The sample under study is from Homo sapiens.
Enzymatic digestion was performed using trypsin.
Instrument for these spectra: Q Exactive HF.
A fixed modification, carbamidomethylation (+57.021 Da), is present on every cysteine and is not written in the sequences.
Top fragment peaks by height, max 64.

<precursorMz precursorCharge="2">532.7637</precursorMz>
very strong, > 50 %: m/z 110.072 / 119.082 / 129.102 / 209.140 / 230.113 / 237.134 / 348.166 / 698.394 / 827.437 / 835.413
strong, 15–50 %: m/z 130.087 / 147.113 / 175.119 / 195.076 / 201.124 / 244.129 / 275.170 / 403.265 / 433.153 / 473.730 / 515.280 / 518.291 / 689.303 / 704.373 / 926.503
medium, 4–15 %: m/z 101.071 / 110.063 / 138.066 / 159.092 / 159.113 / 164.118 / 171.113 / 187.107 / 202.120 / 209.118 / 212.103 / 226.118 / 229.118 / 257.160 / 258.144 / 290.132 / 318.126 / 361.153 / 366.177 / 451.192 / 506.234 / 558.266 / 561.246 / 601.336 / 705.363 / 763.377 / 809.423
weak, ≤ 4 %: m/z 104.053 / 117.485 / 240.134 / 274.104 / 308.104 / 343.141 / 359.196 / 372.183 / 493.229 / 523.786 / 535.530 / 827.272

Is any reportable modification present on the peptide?
Negative.

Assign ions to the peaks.
147.11 y1 +K, 275.17 y2 +Q, 403.27 y3 +K, 518.29 y4 +D, 704.37 y5 +W, 835.41 y6 +M, 230.11 b2 +TQ, 361.15 b3 +M, 129.10 y1-H2O, 130.09 y1-NH3, 257.16 y2-H2O, 258.14 y2-NH3, 473.73 y7-NH3^2+, 212.10 b2-H2O, 343.14 b3-H2O, 451.19 b7-NH3^2+, 202.12 a2, 433.15 int. MWD, 558.27 int. WDKQ, 561.25 int. MWDK, 101.07 imm Q, 104.05 imm M, 159.09 imm W

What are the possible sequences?
TQMWDKQK
How sure: 0.99
Looks chimeric with: HVEPGNAAIR, charge 2, m/z 532.29; its peaks: 175.12 y1, 237.13 b2, 366.18 b3, 698.39 y7, 827.44 y8, 926.50 y9